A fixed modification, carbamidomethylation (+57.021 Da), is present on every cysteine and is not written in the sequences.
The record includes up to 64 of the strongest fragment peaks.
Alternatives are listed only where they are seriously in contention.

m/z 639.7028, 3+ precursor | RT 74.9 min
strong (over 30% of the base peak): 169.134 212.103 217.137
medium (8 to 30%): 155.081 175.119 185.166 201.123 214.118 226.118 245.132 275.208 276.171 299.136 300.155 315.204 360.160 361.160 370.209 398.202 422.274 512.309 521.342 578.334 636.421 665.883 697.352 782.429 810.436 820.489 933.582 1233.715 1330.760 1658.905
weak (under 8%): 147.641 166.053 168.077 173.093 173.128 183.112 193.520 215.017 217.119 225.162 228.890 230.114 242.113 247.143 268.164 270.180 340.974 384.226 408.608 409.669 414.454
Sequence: LMATGLPGSGVLDAIVFKK
Match probability: 0.90
PTMs: none
Elemental formula: C88H149N21O24S
Calculated monoisotopic mass: 1916.0805 Da
Explained intensity: 42%
From protein: Long-chain-fatty-acid--CoA ligase 1 (MMYC01_204857, A0A175W598)
Residues: 396-414
Annotated peaks: y2 = 275.208 | y3 = 422.274 | y4 = 521.342 | y7 = 820.489 | y8 = 933.582 | y12 = 1233.715 | y13 = 1330.760 | y13(2+) = 665.883 | b2 = 245.132 | a2 = 217.137 | int ATG-18 = 212.103 | int ATG = 230.114 | int PGS = 242.113 | int GLP = 268.164 | int GVL = 270.180 | int PGSG = 299.136 | int LDA = 300.155 | int PGSGV = 398.202

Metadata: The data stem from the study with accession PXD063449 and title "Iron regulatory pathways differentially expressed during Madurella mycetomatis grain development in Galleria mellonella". The specimen is from Madurella mycetomatis. Recorded for this sample: strain: MM55; material: mycelia; treatment: iron limitation; time: 7 days; medium: iron-deplete yeast nitrogen base with glucose and glutamine, pH 6.5; extract: SDS lysate, FASP tryptic digest. The digestion used trypsin. Recorded with HCD fragmentation (instrument: Q Exactive).